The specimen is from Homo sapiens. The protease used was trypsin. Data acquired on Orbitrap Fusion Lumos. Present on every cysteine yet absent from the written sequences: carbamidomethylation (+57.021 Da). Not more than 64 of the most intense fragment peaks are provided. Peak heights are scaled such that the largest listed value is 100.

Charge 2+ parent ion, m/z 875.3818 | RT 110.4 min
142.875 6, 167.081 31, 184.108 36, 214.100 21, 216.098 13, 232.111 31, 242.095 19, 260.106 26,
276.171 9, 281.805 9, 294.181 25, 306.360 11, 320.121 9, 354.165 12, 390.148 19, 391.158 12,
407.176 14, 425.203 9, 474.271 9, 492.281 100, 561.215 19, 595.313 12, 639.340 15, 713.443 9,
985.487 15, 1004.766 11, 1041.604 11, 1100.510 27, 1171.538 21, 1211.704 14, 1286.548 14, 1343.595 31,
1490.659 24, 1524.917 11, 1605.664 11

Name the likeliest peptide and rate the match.
QMFGN(+0.98)ADMNTFPTFK - fairly high

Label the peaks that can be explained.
[(492.281, "y4"), (232.111, "a2"), (1343.595, "y12"), (1100.510, "y9"), (260.106, "b2"), (294.181, "y2"), (1490.659, "y13"), (1171.538, "y10"), (242.095, "b2-H2O"), (390.148, "b3-NH3"), (561.215, "b5-H2O"), (985.487, "y8"), (639.340, "y5"), (407.176, "b3"), (216.098, "internal-NT"), (391.158, "internal-FGN(+0.98)A"), (474.271, "y4-H2O"), (276.171, "y2-H2O"), (320.121, "internal-FGN(+0.98)")]

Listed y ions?
y2, y4, y5, y8, y9, y10, y12 and y13.

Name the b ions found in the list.
b2 and b3.